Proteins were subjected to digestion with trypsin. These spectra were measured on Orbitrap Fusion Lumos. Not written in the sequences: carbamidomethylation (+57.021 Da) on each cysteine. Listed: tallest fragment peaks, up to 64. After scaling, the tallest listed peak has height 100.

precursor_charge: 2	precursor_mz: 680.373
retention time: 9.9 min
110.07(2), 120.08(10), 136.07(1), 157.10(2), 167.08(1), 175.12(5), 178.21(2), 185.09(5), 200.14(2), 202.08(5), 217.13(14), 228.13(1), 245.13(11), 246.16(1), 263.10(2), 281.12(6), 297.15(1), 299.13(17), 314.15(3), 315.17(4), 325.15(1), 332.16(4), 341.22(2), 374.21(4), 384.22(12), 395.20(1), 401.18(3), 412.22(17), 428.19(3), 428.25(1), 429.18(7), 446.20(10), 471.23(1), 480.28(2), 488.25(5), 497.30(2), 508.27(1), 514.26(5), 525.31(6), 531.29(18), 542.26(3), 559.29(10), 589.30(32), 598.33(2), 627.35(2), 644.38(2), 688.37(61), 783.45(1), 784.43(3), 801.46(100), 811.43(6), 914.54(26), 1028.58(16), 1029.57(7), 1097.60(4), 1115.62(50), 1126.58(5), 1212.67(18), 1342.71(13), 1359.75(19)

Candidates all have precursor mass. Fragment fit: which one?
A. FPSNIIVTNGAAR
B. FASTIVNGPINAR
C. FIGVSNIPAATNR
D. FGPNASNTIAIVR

FPSNIIVTNGAAR, listed as A.

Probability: 0.99
Annotation: 120.08 (F immonium); 157.10 (int. PS-CO); 167.08 (int. PS-H2O); 175.12 (y1); 185.09 (int. PS); 200.14 (int. NI-CO); 202.08 (int. SN); 217.13 (a2); 228.13 (int. NI); 245.13 (b2); 246.16 (y2); 281.12 (int. PSN-H2O); 297.15 (int. SNI-H2O); 299.13 (int. PSN); 314.15 (b3-H2O); 315.17 (int. SNI); 332.16 (b3); 341.22 (int. NII); 374.21 (y4); 412.22 (int. PSNI); 428.19 (b4-H2O); 428.25 (int. SNII); 429.18 (b4-NH3); 446.20 (b4); 471.23 (y5-NH3); 488.25 (y5); 531.29 (a5); 542.26 (b5-NH3); 559.29 (b5); 589.30 (y6); 598.33 (y12-NH3++); 688.37 (y7); 783.45 (y8-H2O); 784.43 (y8-NH3); 801.46 (y8); 914.54 (y9); 1028.58 (y10); 1097.60 (y11-H2O); 1115.62 (y11); 1212.67 (y12)